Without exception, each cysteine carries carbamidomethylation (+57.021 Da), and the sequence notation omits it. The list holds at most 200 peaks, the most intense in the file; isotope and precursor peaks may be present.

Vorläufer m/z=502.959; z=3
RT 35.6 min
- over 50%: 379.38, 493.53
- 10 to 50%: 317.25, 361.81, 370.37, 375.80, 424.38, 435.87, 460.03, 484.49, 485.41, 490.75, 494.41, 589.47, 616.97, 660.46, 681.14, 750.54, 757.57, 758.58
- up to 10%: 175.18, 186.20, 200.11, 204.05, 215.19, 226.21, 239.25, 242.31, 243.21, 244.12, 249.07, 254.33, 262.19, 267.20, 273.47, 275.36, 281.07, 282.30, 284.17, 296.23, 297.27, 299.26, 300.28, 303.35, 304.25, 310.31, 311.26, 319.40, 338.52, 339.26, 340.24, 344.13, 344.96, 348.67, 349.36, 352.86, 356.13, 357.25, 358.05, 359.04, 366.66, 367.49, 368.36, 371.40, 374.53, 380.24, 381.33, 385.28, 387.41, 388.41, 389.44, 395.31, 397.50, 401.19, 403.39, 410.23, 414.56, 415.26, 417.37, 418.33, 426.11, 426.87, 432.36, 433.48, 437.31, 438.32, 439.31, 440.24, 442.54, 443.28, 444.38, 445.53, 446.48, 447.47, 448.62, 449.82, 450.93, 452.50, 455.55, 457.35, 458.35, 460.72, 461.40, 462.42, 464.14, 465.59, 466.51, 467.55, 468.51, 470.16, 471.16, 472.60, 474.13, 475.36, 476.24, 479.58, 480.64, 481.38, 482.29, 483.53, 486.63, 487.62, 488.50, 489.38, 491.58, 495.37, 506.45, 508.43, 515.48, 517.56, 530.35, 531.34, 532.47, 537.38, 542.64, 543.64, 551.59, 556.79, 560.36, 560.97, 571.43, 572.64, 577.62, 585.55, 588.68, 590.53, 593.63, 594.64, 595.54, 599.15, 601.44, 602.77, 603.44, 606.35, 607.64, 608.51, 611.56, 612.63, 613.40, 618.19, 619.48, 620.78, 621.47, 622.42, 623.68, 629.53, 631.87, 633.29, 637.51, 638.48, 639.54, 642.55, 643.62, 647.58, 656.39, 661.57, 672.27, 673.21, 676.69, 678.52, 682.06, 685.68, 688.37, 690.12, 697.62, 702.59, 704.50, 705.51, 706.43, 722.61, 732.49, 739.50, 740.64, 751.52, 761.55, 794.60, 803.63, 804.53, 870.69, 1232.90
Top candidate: HEKLELPASNIKK
How sure: secure, 99%
Close rivals: none found
Theoretical neutral mass: 1505.8566 Da
Matched intensity: 43%
Protein match: Small ribosomal subunit protein uS8 (rpsH, A6QJ78)
Protein's organism: Staphylococcus aureus
Residues whose order the peaks leave open: S9-N10
Fragment matches:
379.38	y7^2
757.57	y7
750.54	b6
375.80	b6^2
681.14	b12^2
616.97	b11^2
485.41	y4-NH3
484.49	y4-H2O
435.87	y8^2
370.37	y3-H2O or y7-H2O^2
589.47	y5
758.58	y7+i
424.38	b7^2
460.03	b8^2
660.46	y6
637.51	b5
751.52	b6+i
685.68	y12^2
619.48	b5-H2O
560.36	b10^2
638.48	b5+i
267.20	b2
590.53	y5+i
661.57	y6+i
395.31	b3
571.43	y5-H2O
388.41	y3
508.43	b4
275.36	y2

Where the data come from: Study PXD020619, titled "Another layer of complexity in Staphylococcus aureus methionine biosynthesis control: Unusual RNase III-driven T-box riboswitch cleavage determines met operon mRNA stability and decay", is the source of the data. In terms of species, the sample is from Staphylococcus aureus subsp. aureus str. Newman. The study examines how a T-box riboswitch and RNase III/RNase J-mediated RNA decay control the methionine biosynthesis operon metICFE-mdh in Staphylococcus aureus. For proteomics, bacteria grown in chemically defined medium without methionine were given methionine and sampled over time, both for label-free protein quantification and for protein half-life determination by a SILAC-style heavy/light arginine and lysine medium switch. Proteolysis was carried out with trypsin. The fragments were produced by CID. Fragments were measured at unit resolution, so match them within 0.5 m/z.